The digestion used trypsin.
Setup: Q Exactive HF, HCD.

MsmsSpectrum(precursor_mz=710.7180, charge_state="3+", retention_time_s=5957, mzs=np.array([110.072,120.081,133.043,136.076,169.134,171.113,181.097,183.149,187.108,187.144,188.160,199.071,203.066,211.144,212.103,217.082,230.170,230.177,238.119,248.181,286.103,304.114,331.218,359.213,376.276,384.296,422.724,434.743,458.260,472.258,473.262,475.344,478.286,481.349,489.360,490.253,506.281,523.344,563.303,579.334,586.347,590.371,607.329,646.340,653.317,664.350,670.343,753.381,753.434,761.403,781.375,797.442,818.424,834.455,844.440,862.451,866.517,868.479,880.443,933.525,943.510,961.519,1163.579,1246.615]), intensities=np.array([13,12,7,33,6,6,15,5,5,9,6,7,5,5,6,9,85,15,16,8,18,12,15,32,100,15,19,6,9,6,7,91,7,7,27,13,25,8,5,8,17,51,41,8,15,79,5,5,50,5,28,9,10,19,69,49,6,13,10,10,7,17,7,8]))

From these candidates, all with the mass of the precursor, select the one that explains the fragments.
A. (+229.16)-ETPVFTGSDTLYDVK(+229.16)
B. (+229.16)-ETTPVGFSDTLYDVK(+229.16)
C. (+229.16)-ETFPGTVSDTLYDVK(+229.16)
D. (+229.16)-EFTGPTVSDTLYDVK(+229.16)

D, i.e. (+229.16)-EFTGPTVSDTLYDVK(+229.16).

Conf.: 0.99
Ions assigned: 120.081 imm(F); 136.076 imm(Y); 187.108 internal VS; 199.071 internal DT-H2O; 203.066 internal SD; 217.082 internal DT; 230.170 cleaved tag; 286.103 internal SDT-H2O; 304.114 internal SDT; 331.218 a1; 359.213 b1; 376.276 y1; 475.344 y2; 478.286 a2; 506.281 b2; 579.334 a3; 590.371 y3; 607.329 b3; 646.340 b4-H2O; 664.350 b4; 753.434 y4; 761.403 b5; 834.455 a6; 844.440 b6-H2O; 862.451 b6; 866.517 y5; 933.525 a7; 943.510 b7-H2O; 961.519 b7; 1163.579 b9; 1246.615 b10-H2O